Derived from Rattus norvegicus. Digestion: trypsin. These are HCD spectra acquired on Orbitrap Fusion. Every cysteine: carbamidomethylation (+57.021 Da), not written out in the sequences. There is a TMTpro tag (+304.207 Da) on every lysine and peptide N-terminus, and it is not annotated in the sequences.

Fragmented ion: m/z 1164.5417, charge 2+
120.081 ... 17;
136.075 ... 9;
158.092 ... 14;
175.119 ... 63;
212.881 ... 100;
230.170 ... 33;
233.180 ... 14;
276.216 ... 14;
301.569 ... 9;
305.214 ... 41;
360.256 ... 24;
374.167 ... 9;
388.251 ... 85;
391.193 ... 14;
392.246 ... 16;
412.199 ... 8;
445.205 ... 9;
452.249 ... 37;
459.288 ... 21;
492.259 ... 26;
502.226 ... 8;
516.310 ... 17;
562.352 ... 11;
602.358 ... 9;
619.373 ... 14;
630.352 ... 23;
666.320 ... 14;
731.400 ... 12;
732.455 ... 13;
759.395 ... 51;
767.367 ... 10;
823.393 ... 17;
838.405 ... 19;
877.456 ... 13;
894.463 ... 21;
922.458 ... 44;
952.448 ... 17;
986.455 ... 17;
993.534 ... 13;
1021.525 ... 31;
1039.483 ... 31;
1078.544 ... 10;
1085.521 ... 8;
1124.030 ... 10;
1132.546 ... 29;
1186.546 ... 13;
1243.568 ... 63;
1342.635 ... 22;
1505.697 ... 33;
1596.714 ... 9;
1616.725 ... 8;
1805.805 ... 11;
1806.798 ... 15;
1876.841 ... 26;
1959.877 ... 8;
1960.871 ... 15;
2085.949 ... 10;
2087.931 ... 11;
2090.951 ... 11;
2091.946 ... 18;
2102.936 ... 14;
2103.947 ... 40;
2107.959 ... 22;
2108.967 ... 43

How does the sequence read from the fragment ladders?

With m/z 1164.5417 and charge 2+, the precursor has a neutral mass of 2327.069 Da.

y series (read from the C-terminus; start 19.018, water plus a proton):
y1 175.119: +156.101 = R
y3 391.193: +216.074 = a gap consistent with D + T, or E + S
y5 666.320: +275.127 = a gap consistent with F + Q
y6 767.367: +101.047 = T
y7 838.405: +71.038 = A
y8 952.448: +114.043 = N
y9 1039.483: +87.035 = S
y10 1186.546: +147.063 = F
y11 1243.568: +57.022 = G
y12 1342.635: +99.067 = V
y13 1505.697: +163.062 = Y
y 1805.805: +300.108 = a gap consistent with H + Y, or N + W
y 1876.841: +71.036 = A
From the last y ion to the intact peptide (MH+): 451.24 = M(+15.99) with the terminal +304.21

b ladder, read from the N-terminal end, beginning with a proton (1.007):
b1 452.249: +451.242 = M(+15.99) with the terminal +304.21
b 823.393: +371.144 = a gap of unknown composition
b 986.455: +163.062 = Y
b 1085.521: +99.066 = V

Partial sequence: M(+15.99)A[gap 300.108]YVGFSNAT[gap 275.127][gap 216.074]R.

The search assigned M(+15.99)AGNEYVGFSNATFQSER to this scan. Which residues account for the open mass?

GNE weighs 300.107, for the gap of 300.108.
FQ weighs 275.127, for the gap of 275.127.
SE weighs 216.075, for the gap of 216.074.
Peptide mass: 2327.081 Da (calculated).

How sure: very high, 99%
Annotated peaks: {"imm. F": 120.081, "imm. Y": 136.075, "y1-NH3": 158.092, "y1": 175.119, "tag ion": 305.214, "y3-NH3": 374.167, "y3": 391.193, "b1": 452.249, "b2-CH4SO": 459.288, "y4-NH3": 502.226, "b3-CH4SO": 516.310, "b4-CH4SO": 630.352, "y5": 666.320, "b5-CH4SO": 759.395, "y6": 767.367, "b5": 823.393, "y7": 838.405, "b6-CH4SO": 922.458, "y8": 952.448, "b6": 986.455, "b7-CH4SO": 1021.525, "y9": 1039.483, "b8-CH4SO": 1078.544, "b7": 1085.521, "p-CH4SO++": 1132.546, "y10": 1186.546, "y11": 1243.568, "y12": 1342.635, "y13": 1505.697, "y14-H2O": 1616.725, "y16": 1805.805, "y16 isotope": 1806.798, "y17": 1876.841}
Likely interfering peptide: SGLGLGAASGSTSGSGPADSVMR (2+, m/z 1163.58): y4 492.259, b3 562.352, b4 619.373, b5 732.455